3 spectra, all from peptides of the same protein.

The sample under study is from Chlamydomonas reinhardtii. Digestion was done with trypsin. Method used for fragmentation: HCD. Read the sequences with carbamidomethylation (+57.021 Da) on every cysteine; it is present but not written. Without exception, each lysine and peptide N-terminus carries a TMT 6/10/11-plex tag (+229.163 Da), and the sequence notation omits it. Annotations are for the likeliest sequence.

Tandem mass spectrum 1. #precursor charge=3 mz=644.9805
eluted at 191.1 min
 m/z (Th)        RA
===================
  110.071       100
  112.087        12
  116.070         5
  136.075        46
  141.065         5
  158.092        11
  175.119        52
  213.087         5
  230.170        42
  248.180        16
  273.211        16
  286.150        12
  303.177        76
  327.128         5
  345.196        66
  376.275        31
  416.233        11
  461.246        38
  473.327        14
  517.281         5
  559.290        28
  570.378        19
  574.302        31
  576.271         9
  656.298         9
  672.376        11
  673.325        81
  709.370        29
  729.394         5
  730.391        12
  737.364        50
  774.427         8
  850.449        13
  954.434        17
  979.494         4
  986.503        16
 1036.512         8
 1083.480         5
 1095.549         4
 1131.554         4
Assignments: y1 +R 175.12 | y4 +NTA 461.25 | y5 +D 576.27 | y6 +P 673.33 | y9 +GSH 954.43 | y10 +E 1083.48 | b1 +D 345.20 | b2 +A 416.23 | b3 +T 517.28 | b4 +G 574.30 | b5 +Y 737.36 | b6 +L 850.45 | b7 +E 979.49 | b8 +G 1036.51 | y1-NH3 158.09 | y6-NH3 656.30 | a5 709.37 | internal PD 213.09 | internal PDN 327.13 | imm(H) 110.07 | imm(R-NH3) 112.09 | imm(Y) 136.08 | tag ion 230.17
Candidates: {"DATGYLEGSHPDNTAR": 0.99}

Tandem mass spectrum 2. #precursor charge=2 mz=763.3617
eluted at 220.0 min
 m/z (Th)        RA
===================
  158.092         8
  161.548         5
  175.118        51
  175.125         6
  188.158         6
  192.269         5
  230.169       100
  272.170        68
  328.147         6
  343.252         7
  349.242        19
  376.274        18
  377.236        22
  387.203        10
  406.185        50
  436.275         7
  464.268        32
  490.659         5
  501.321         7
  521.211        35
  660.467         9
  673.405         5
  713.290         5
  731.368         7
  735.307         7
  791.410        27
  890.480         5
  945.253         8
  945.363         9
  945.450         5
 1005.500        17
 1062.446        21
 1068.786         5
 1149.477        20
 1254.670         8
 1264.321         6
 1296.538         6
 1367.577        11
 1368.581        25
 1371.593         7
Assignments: y1 +R 175.12 | y3 +CA 406.19 | y4 +D 521.21 | y6 +VD 735.31 | y9 +PTE 1062.45 | y10 +S 1149.48 | b1 +F 377.24 | b2 +S 464.27 | b5 +PTE 791.41 | b6 +V 890.48 | b7 +D 1005.50 | y1-NH3 158.09 | a1 349.24 | a2 436.28 | internal PTE 328.15 | tag ion 230.17
Candidates: {"FSPTEVDDCAR": 0.99}

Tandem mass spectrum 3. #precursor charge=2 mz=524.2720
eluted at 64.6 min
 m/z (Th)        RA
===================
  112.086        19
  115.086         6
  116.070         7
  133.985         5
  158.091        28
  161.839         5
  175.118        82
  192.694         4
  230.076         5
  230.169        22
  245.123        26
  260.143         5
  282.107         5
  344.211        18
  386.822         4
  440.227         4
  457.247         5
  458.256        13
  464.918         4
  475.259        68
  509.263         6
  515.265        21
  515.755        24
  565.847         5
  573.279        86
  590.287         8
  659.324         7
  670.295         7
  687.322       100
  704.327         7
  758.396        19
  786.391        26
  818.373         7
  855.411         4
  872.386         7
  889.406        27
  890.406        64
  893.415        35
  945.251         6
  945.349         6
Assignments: y1 +R 175.12 | y4 +NVS 475.26 | y5 +D 590.29 | y6 +N 704.33 | b1 +N 344.21 | b2 +N 458.26 | b3 +D 573.28 | b4 +N 687.32 | b5 +V 786.39 | y1-NH3 158.09 | y2-NH3 245.12 | y4-H2O 457.25 | b4-NH3 670.30 | b6-H2O 855.41 | a4 659.32 | a5 758.40 | parent-H2O 2+ 515.27 | parent-NH3 2+ 515.76 | internal ND 230.08 | imm(R-NH3) 112.09 | tag ion 230.17
Candidates: {"NNDNVSR": 0.99}

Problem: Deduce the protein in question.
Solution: Uncharacterized protein (CHLRE_01g025400v5, A0A2K3E6E5).